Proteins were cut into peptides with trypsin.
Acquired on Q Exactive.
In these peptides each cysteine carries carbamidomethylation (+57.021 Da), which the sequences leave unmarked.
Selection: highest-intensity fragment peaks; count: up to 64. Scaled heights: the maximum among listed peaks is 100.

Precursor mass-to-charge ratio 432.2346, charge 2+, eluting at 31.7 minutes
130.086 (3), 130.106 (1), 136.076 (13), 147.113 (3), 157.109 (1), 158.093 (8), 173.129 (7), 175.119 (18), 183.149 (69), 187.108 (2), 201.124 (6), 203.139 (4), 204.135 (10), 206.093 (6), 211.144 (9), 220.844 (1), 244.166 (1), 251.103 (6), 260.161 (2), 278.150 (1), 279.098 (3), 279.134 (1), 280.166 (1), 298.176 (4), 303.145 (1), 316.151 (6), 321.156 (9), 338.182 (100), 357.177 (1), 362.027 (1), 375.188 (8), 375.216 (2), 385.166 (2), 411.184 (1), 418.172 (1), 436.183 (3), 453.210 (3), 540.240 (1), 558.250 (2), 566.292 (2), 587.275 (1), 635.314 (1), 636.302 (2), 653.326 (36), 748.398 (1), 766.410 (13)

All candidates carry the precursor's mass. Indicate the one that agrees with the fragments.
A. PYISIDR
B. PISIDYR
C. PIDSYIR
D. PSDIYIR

B - PISIDYR. Matches (b and y ions) = 2 for A, 8 for B, 4 for C and 2 for D.

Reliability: 0.99
Annotated peaks: 338.182 -> y2, 183.149 -> a2, 653.326 -> y5, 175.119 -> y1, 766.410 -> y6, 136.076 -> immonium Y, 321.156 -> y2-NH3, 211.144 -> b2, 158.093 -> y1-NH3, 173.129 -> internal-IS-CO, 316.151 -> internal-SID, 201.124 -> internal-IS, 251.103 -> internal-DY-CO, 298.176 -> b3, 436.183 -> y3-NH3, 453.210 -> y3, 279.098 -> internal-DY, 636.302 -> y5-NH3, 566.292 -> y4, 157.109 -> y1-H2O, 280.166 -> b3-H2O, 635.314 -> y5-H2O, 748.398 -> y6-H2O